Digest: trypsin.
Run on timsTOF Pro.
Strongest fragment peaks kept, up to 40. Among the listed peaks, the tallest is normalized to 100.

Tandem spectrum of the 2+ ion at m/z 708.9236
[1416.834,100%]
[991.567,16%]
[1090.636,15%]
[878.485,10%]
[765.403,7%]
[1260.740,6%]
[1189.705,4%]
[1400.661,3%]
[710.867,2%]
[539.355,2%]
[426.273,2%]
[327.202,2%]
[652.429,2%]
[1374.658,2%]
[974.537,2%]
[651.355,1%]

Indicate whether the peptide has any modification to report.
No modification to report.

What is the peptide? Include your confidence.
* GVAVVIINSNFKR, 99%

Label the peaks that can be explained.
651.355: y5, 765.403: y6, 878.485: y7, 991.567: y8, 1090.636: y9, 1189.705: y10, 1260.740: y11, 327.202: b4, 426.273: b5, 539.355: b6, 974.537: y8-17, 1416.834: precursor

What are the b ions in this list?
b4, b5 and b6.